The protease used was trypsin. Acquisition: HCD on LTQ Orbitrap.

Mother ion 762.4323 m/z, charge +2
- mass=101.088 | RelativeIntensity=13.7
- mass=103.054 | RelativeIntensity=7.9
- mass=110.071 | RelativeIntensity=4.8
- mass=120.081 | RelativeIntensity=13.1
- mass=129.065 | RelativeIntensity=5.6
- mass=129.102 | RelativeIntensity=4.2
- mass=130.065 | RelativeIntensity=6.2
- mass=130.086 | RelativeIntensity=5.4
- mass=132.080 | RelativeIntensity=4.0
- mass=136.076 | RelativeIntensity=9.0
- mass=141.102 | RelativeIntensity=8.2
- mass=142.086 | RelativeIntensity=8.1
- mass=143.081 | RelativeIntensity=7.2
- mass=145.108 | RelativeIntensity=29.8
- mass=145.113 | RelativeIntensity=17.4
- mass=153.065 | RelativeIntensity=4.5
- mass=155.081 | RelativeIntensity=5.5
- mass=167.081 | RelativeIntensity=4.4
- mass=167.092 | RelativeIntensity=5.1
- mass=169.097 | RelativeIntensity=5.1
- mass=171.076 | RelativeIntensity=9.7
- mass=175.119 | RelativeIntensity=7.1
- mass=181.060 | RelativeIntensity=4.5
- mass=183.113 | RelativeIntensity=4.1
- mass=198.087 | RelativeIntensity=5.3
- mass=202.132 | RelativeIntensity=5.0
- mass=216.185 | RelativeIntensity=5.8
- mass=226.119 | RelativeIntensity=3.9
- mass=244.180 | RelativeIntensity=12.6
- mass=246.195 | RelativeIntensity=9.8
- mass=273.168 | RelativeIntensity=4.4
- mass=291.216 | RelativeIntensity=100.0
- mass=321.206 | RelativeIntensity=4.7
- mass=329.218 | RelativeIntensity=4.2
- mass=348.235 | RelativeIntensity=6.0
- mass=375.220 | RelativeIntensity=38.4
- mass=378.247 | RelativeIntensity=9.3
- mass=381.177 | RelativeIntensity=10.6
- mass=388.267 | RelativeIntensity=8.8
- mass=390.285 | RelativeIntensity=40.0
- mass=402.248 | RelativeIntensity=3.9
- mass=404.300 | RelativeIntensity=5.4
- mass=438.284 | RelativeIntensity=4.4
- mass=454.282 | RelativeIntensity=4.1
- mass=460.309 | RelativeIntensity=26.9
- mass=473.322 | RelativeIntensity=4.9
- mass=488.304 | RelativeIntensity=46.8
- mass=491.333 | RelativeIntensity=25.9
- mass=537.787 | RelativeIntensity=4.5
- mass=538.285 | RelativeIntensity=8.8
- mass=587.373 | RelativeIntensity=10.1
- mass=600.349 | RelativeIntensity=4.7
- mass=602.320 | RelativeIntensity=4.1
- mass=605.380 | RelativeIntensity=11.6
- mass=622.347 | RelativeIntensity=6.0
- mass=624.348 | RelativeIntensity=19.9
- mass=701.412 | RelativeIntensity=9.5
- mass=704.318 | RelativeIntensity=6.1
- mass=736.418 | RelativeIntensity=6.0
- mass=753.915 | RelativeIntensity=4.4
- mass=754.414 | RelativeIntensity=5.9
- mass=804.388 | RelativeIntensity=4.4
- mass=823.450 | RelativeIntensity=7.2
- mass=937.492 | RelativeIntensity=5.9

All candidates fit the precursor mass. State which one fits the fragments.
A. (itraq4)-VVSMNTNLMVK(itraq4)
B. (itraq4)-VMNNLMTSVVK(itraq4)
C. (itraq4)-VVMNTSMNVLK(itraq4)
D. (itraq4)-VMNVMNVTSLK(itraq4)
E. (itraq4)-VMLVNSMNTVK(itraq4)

Select E ((itraq4)-VMLVNSMNTVK(itraq4)). For the b and y ions, the match counts are 3 for A, 4 for B, 3 for C, 5 for D and 12 for E.

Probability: 99%
Fragment annotation: 216.185 (a1) | 244.180 (b1) | 291.216 (y1) | 375.220 (b2) | 390.285 (y2) | 460.309 (a3) | 473.322 (y3-H2O) | 488.304 (b3) | 491.333 (y3) | 587.373 (b4) | 605.380 (y4) | 701.412 (b5) | 736.418 (y5) | 753.915 (precursor-NH3 2+) | 754.414 (precursor-NH3 2+ M+1) | 823.450 (y6) | 937.492 (y7)